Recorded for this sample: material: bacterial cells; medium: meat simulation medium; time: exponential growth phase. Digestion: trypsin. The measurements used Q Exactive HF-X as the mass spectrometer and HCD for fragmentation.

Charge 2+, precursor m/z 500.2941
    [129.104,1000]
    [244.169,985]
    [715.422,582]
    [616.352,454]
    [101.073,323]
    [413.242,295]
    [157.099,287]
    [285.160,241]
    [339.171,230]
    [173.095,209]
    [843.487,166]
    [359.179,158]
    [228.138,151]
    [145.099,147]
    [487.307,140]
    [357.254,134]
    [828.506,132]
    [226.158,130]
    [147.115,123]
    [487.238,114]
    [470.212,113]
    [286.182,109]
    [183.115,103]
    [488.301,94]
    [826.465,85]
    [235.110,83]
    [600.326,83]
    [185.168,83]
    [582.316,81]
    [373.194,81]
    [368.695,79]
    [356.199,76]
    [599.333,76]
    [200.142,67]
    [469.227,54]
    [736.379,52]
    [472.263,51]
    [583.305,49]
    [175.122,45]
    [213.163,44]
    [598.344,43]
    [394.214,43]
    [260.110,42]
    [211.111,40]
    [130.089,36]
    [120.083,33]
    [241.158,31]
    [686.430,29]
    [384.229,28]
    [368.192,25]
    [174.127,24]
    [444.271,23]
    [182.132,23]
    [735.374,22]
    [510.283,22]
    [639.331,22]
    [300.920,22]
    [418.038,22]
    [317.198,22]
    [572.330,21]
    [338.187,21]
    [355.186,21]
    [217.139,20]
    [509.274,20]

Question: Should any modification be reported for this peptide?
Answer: No, none to report.

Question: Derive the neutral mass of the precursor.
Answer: Multiplying (m/z − 1.00728) by 2 gives a neutral mass of 998.574 Da.

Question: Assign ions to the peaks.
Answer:
m/z 147.115: y1
m/z 244.169: y2
m/z 357.254: y3
m/z 488.301: y4
m/z 616.352: y5
m/z 715.422: y6
m/z 843.487: y7
m/z 157.099: b2
m/z 285.160: b3
m/z 384.229: b4
m/z 130.089: y1-NH3
m/z 226.158: y2-H2O
m/z 599.333: y5-NH3
m/z 826.465: y7-NH3
m/z 129.104: a2
m/z 200.142: internal VQ-CO
m/z 228.138: internal VQ
m/z 260.110: internal QM
m/z 356.199: internal QVQ
m/z 359.179: internal VQM
m/z 373.194: internal QMI
m/z 472.263: internal VQMI
m/z 487.238: internal QVQM
m/z 101.073: immonium Q

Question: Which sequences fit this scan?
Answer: GVQVQMIPK (confident, 99%)
Apparently also in the isolation window: TAIVEGLAAR (2+), giving b2 173.095, y1 175.122, b3 286.182, y3 317.198, y5 487.307, y8 828.506